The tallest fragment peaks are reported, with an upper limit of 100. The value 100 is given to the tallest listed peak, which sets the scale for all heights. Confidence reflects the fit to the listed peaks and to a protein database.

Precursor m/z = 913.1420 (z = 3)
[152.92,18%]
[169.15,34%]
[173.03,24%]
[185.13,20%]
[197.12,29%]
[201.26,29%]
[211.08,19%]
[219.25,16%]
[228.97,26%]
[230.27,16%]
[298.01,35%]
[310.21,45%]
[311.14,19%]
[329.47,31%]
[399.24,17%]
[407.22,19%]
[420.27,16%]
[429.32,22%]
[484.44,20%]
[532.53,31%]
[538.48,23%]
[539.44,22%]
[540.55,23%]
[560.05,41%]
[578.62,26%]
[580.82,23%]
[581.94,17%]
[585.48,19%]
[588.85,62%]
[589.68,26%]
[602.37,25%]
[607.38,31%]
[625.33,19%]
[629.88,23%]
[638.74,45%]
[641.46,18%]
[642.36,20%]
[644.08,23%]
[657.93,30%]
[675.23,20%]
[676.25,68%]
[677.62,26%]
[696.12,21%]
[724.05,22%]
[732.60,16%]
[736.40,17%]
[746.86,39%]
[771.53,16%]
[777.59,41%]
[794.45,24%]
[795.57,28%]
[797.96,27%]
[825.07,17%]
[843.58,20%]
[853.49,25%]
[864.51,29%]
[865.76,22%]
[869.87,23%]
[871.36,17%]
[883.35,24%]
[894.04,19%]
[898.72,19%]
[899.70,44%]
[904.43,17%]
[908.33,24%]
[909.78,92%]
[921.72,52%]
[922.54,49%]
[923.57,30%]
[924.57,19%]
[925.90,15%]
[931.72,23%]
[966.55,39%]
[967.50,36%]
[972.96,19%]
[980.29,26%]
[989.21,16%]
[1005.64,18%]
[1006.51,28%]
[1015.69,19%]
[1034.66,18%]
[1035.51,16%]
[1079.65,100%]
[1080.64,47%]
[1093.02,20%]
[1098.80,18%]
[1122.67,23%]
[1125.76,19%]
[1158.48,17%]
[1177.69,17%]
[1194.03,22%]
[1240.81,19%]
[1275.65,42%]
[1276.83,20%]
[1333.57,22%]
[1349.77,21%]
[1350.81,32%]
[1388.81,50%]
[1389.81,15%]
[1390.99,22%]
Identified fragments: y5 607.38; y6 +E 736.40; y8 +AG 864.51; y10 +LG 1034.66; y13 +PMS 1349.77; b7 853.49; b8 +L 966.55; b9 +L 1079.65; b9²⁺ 540.55; b10²⁺ +P 588.85; b11 +V 1275.65; b11²⁺ 638.74; b12 +L 1388.81; y9-NH3 904.43; b15-H2O²⁺ 843.58; b9 M+1 1080.64; b11 M+1 1276.83; b12 M+1 1389.81
Match: RFGVYDDLLPVLPMSLGAGETTVMR - near certain
Modified residues: none | Theoretical neutral mass: 2736.3979 Da | Matched intensity: 23% | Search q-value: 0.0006 | Observed mass: 2736.404 Da

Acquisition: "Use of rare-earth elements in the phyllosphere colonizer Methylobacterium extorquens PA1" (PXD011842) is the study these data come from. The material is from Methylorubrum extorquens PA1. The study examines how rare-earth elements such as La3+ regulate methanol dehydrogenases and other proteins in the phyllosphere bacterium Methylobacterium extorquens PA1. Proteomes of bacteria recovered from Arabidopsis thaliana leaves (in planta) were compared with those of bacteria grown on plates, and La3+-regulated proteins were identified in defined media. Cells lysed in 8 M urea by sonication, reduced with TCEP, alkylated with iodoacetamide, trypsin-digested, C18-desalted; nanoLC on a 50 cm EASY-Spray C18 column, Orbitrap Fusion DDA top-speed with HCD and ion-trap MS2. Sample conditions: strain: PA1; material: bacterial cells. Enzyme used for proteolysis: trypsin. Peptides were fragmented with HCD and the spectra were recorded on Orbitrap Fusion. Fragments were measured at unit resolution, so match them within 0.5 m/z.